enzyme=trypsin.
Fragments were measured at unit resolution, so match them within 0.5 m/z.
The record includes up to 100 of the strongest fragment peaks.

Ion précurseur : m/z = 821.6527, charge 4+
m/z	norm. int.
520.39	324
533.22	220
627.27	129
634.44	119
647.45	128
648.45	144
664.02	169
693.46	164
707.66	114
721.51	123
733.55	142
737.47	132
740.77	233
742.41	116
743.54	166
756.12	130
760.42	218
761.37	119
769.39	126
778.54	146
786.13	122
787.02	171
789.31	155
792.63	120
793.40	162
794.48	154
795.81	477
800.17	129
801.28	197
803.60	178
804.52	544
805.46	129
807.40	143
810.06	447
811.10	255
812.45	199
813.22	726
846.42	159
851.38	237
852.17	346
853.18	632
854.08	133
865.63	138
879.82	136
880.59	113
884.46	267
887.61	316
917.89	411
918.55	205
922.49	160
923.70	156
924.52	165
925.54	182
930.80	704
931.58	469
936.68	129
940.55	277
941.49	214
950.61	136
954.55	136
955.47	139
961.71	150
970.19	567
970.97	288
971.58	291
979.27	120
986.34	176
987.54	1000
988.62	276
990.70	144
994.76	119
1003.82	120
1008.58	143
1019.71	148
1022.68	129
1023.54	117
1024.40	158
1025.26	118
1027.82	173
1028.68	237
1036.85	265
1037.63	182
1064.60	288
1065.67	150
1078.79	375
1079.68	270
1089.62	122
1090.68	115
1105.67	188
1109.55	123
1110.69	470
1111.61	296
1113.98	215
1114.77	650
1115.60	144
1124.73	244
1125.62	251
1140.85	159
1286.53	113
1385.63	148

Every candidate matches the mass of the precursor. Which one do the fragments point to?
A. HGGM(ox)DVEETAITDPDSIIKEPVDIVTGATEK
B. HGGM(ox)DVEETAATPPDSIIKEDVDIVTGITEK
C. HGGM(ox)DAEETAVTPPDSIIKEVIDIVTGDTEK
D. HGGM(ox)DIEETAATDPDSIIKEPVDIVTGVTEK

The answer is D, HGGM(ox)DIEETAATDPDSIIKEPVDIVTGVTEK.

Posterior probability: 0.99
Interpreted peaks:
533.22	y(5)
627.27	b(6)
634.44	y(6)
721.51	b(14)(2+)
733.55	y(7)
846.42	y(8)
917.89	b(26)(3+)
961.71	y(9) or y(18)-H2O(2+)
970.19	b(28)(3+) or y(18)(2+)
986.34	b(9)
1078.79	y(20)(2+)
1286.53	y(12)
1385.63	y(26)(2+)